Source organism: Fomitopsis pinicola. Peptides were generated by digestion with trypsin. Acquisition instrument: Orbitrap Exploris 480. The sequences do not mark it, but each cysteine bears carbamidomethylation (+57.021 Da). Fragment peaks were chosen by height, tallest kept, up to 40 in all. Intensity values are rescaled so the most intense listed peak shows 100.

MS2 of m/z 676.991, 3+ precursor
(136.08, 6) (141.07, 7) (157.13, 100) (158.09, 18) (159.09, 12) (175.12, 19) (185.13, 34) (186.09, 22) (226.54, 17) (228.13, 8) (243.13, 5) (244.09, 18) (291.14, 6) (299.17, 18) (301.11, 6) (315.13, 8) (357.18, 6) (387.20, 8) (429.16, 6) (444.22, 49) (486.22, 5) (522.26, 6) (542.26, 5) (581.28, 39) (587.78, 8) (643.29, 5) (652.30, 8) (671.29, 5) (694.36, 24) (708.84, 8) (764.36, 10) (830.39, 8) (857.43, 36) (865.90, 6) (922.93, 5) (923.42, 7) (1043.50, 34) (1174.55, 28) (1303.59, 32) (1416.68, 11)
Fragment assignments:
| m/z | ion |
|---|---|
| 175.12 | y1 |
| 387.20 | y3 |
| 444.22 | y4 |
| 581.28 | y5 |
| 291.14 | y5++ |
| 694.36 | y6 |
| 857.43 | y7 |
| 1043.50 | y8 |
| 522.26 | y8++ |
| 1174.55 | y9 |
| 587.78 | y9++ |
| 1303.59 | y10 |
| 652.30 | y10++ |
| 1416.68 | y11 |
| 708.84 | y11++ |
| 830.39 | y13++ |
| 865.90 | y14++ |
| 922.93 | y15++ |
| 185.13 | b2 |
| 299.17 | b3 |
| 158.09 | y1-NH3 |
| 643.29 | y10-H2O++ |
| 764.36 | y12-NH3++ |
| 157.13 | a2 |
| 186.09 | NA internal |
| 228.13 | LN internal |
| 243.13 | LE internal |
| 244.09 | DQ internal |
| 301.11 | NAD internal |
| 315.13 | ADQ internal |
| 357.18 | DQL internal |
| 486.22 | DQLE internal |
| 136.08 | immonium Y |
| 159.09 | immonium W |
| 923.42 | y15++ M+1 |
Proposed sequence: ALNADQLEMWYLHGPDR - 99%
Matched intensity: 94%
Bond coverage: 13 of 16
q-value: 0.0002
Protein: NADP-dependent oxidoreductase domain-containing protein (FOMPIDRAFT_1124669, S8FCD8)
Residues: 114-130
Order taken from the database: A1-L2, D5-Q6, P15-D16